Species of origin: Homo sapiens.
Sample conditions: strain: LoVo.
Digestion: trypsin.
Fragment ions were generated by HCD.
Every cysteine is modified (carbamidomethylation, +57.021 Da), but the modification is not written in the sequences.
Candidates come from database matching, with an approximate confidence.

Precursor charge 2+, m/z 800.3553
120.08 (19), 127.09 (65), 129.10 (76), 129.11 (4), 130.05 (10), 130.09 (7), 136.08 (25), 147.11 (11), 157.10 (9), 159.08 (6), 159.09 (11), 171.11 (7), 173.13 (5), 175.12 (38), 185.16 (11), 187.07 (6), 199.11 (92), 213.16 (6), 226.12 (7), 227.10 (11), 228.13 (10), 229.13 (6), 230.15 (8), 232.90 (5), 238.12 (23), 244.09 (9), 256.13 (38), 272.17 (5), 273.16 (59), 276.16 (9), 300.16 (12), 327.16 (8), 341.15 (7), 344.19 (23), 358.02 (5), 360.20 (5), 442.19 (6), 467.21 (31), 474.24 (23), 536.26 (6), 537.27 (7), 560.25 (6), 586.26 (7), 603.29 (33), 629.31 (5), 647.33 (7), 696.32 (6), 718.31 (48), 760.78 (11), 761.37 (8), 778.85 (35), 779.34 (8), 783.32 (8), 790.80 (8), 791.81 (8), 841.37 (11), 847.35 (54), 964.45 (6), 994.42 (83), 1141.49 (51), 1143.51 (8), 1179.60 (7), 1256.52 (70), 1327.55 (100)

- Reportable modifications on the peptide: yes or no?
  Yes. Modification entry: carbamylation on the N-terminus.

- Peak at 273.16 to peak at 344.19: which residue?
  Gap 71.03: alanine (A), residue mass 71.04.

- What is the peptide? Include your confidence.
  1. (carb)-TKADFFEDENGQR [99%]

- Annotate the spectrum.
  {"y1": 175.12, "y3": 360.20, "y4": 474.24, "y5": 603.29, "y6": 718.31, "y7": 847.35, "y8": 994.42, "y9": 1141.49, "y10": 1256.52, "y11": 1327.55, "b2": 273.16, "b3": 344.19, "y5-NH3": 586.26, "b2-NH3": 256.13, "b3-NH3": 327.16, "b4-NH3": 442.19, "int. AD-CO": 159.08, "int. AD": 187.07, "int. EN": 244.09, "Imm-F": 120.08}

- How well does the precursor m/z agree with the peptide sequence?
  Error 0.0 ppm vs. calculated m/z 800.3553.

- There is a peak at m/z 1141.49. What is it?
  At m/z 1141.49: y9, corresponding to the last 9 residues (FFEDENGQR), charge 1+.

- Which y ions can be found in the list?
  y1, y3, y4, y5, y6, y7, y8, y9, y10 and y11.

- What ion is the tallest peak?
  The m/z 1327.55 peak is y11, meaning the last 11 residues (ADFFEDENGQR), charge 1+.